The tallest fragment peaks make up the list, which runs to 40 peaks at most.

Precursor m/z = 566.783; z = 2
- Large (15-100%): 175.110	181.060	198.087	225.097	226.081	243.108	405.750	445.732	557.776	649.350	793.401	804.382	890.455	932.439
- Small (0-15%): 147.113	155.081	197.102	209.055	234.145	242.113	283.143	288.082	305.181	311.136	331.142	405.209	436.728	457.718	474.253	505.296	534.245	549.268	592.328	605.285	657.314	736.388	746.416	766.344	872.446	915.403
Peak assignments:
147.11	y1
234.15	y2
305.18	y3
505.30	y5
592.33	y6
649.35	y7
736.39	y8
793.40	y9
890.46	y10
445.73	y10(2+)
243.11	b2
872.45	y10-18
436.73	y10-18(2+)
225.10	b2-18
226.08	b2-17
557.78	prec-18(2+)
155.08	int PG
242.11	int PGS
Possible identities:
  QNPGSGSSLASK (confident)
Modifications: none
Calculated mass: 1131.5520 Da
Intensity explained: 60%
Bond coverage: 9 of 11
Measured neutral mass: 1131.551 Da
Order not shown by the fragments: Q1-N2, S8-L9

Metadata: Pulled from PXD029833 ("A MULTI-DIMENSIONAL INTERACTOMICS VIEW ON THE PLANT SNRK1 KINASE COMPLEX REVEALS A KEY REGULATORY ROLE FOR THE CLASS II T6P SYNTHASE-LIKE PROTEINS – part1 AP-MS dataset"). Sampled organism(s): Arabidopsis thaliana. GSrhino tag affinity purification on IgG magnetic beads from total protein extracts (some with DSP cross-linking or digitonin, or TAP), on-bead or in-solution Trypsin/Lys-C digestion, label-free LC-MS/MS on LTQ Orbitrap Velos or Q Exactive. Protease for the digest: trypsin.